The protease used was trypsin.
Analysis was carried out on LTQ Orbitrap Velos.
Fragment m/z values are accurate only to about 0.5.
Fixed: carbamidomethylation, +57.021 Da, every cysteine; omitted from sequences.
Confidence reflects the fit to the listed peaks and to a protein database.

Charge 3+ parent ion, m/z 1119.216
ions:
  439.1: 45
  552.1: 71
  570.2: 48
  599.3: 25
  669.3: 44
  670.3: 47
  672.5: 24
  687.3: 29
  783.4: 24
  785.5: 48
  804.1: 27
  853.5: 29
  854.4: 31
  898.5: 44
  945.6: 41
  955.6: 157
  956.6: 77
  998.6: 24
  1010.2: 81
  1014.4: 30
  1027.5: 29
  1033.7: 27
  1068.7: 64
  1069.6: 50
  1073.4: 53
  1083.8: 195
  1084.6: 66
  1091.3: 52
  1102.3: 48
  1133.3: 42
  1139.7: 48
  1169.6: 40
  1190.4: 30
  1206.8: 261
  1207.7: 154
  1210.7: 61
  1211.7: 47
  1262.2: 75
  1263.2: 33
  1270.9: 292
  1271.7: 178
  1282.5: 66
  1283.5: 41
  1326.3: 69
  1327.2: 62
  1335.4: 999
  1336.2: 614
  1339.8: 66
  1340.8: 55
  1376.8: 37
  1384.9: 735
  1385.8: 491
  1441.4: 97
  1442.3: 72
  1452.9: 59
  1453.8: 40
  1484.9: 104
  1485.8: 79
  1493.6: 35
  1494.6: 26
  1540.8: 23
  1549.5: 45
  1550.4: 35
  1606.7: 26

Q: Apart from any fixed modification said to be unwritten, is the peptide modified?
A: Yes. Present: oxidation on M18.

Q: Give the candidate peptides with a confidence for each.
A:
  EEESLVEQFVFEALVIYM[+15.9949]ESLALAHADEK (prob. 0.99)

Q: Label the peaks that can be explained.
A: 1335.4: y23^2, 1384.9: y24^2, 1270.9: y22^2, 1206.8: y21^2, 1083.8: y19^2, 955.6: y25-H2O^3 or y25-NH3^3, 1484.9: y26^2, 1441.4: y25^2, 1010.2: y18^2, 1073.4: b9-H2O, 570.2: b5-H2O, 670.3: y6, 1549.5: y27^2, 1133.3: y20^2, 945.6: y17^2, 1493.6: y13, 854.4: y8, 1190.4: b10, 853.5: y15^2, 687.3: b6, 804.1: y14^2, 1494.6: y13 iso1, 1606.7: y14, 599.3: y5, 783.4: y7

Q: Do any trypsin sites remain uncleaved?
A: Zero missed sites.

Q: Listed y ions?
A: y5, y6, y7, y8, y13, y14, y15, y17, y18, y19, y20, y21, y22, y23, y24, y25, y26 and y27.

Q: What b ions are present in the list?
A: b6 and b10.

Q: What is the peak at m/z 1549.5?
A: You are looking at y27^2 at m/z 1549.5, which corresponds to the last 27 residues (ESLVEQFVFEALVIYMESLALAHADEK), charge 2+.